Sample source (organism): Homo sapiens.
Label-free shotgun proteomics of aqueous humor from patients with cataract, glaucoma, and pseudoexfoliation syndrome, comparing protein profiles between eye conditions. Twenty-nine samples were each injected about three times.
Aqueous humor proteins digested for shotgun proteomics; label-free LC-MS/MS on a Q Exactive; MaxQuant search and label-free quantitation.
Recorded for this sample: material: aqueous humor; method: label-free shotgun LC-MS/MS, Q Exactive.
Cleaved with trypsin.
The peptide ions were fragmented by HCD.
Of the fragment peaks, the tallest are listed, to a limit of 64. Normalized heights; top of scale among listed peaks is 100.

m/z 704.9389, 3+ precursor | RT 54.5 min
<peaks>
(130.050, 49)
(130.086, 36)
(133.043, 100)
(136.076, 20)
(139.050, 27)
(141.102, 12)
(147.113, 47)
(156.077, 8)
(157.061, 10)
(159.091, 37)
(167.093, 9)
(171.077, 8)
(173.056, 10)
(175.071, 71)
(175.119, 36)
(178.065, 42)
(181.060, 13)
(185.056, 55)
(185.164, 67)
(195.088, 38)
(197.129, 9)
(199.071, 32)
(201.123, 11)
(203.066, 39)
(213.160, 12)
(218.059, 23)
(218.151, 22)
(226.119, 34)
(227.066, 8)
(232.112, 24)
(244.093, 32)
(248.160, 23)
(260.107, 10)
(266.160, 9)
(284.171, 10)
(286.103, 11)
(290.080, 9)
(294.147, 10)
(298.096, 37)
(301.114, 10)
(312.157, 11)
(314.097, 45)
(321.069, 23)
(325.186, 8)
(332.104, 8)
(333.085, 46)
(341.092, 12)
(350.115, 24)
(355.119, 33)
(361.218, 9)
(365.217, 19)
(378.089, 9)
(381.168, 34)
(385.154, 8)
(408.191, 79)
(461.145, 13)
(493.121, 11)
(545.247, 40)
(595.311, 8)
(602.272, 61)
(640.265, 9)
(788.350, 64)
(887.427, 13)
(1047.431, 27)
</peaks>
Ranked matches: {"DSEC[+57.0215]C[+57.0215]GDQLC[+57.0215]VWGHC[+57.0215]TK isolated at M+1": "90%"}
Modified residues: carbamidomethylation on C4, carbamidomethylation on C5, carbamidomethylation on C10 and carbamidomethylation on C15; Molecular formula: C83H126N26O31S4; Calculated monoisotopic mass: 2110.7965 Da; Protein: Dickkopf-related protein 3 (DKK3, Q9UBP4); Taxon: Homo sapiens; Residues the ladder does not order: D1-S2, C4-C10
Explained peaks:
130.086  y1-NH3
133.043  Imm-C(cam)
147.113  y1
159.091  Imm-W
175.071  a2
185.056  b2-H2O
203.066  b2
248.160  y2
301.114  internal GDQ
314.097  b3-H2O
332.104  b3
333.085  internal C[+57.0215]GD
355.119  internal GHC[+57.0215]
378.089  internal C[+57.0215]C[+57.0215]G
381.168  internal WGH
408.191  y3
461.145  internal C[+57.0215]GDQ
545.247  y4
602.272  y5
788.350  y6
887.427  y7